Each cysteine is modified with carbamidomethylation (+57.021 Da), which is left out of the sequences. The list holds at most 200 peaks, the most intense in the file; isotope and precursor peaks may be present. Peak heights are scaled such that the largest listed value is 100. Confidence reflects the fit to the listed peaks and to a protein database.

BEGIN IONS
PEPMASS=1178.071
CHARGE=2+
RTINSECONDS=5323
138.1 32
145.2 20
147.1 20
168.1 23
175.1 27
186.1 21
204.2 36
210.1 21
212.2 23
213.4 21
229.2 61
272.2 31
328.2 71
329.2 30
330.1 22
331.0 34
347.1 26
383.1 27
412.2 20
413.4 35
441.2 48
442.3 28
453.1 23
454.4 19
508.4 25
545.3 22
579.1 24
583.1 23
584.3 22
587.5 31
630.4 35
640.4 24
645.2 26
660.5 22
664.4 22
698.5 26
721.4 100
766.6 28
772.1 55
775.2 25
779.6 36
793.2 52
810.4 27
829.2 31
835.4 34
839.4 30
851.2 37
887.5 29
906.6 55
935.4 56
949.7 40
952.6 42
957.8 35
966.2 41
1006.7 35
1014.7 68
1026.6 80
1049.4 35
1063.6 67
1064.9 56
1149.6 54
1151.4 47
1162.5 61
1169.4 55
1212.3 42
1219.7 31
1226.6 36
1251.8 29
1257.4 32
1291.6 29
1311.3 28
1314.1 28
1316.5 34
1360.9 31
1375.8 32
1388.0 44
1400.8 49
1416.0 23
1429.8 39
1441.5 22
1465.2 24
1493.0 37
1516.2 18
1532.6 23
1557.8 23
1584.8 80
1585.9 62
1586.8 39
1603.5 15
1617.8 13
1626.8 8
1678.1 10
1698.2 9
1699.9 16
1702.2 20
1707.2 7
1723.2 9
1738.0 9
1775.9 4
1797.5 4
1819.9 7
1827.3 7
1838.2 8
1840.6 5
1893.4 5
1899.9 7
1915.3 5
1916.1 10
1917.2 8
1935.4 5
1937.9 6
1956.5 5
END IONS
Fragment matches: y1 = 175.1 | y5 = 664.4 | y6 = 721.4 | y8 = 935.4 | y12 = 1400.8 | y14 = 1584.8 | y14(2+) = 793.2 | y15 = 1699.9 | y18(2+) = 1014.7 | b2 = 229.2 | b3 = 328.2 | b4 = 441.2 | b2-NH3 = 212.2 | b15-NH3 = 1617.8 | a4 = 413.4 | precursor-H2O(2+) = 1169.4 | y14+i = 1585.9
Possible identities: {"VEVITNDPSGCTFTLGFDNLR": "99%"}
Modifications: only the fixed ones; Formula: C102H159N27O35S; Share of listed intensity explained: 25%; Precursor neutral mass: 2354.127 Da; Order not fixed by the main ion series: V1-E2, T5-N6, P8-S9, G10-F13, T14-L15, F17-L20

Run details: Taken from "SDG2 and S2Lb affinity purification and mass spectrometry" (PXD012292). The sample was prepared from Arabidopsis thaliana. Sample details: material: seedlings; time: 10 days old. The proteins had been digested by trypsin. Instrument | Orbitrap Fusion. Low-resolution MS/MS; allow 0.5 m/z on fragment masses.